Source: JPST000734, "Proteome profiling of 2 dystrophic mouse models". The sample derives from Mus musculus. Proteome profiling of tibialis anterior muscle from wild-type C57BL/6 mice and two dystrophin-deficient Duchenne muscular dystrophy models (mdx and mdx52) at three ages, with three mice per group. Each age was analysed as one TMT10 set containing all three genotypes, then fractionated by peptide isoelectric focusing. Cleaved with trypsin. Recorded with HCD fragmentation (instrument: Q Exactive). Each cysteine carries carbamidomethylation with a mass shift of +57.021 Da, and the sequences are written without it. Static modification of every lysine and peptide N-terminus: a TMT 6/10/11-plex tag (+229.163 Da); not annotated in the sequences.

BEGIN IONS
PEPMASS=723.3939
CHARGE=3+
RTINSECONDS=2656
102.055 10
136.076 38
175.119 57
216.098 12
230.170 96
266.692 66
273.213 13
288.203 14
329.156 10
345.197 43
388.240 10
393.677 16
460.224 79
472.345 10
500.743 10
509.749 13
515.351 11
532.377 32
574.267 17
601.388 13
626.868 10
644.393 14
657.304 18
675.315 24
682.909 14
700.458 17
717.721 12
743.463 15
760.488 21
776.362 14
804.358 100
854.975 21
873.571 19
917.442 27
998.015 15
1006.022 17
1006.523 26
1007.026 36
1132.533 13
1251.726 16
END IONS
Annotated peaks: b6 = 804.358; whole tag = 230.170; b2 = 460.224; y2 2+ = 266.692; y1 = 175.119; b1 = 345.197; imm. Y = 136.076; y2 = 532.377; b7 = 917.442; b5 = 675.315; y13 2+ = 854.975; y4 = 760.488; y5 = 873.571; b5-H2O = 657.304; b4 = 574.267; y8 = 1251.726; y4-NH3 = 743.463; y3-NH3 = 644.393; y9 2+ = 682.909; a6 = 776.362; b9 = 1132.533; TN internal = 216.098; p-NH3 3+ = 717.721; y2-NH3 = 515.351; imm. E = 102.055
Possible peptides:
* DDGGTEITNYIVEKR	99%
Modifications: only the fixed ones
Chemical formula: C88[13C]8H156N22[15N]2O32
Calculated monoisotopic mass: 2167.1527 Da
Precursor mass error: +3.3 ppm
Explained intensity: 77%
Cleavages seen: 11 of 14
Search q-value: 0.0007
Protein match: Titin (Ttn, A2ASS6)
Organism: Mus musculus
Neutral mass: 2167.160 Da
Order taken from the database: T8-N9, V12-E13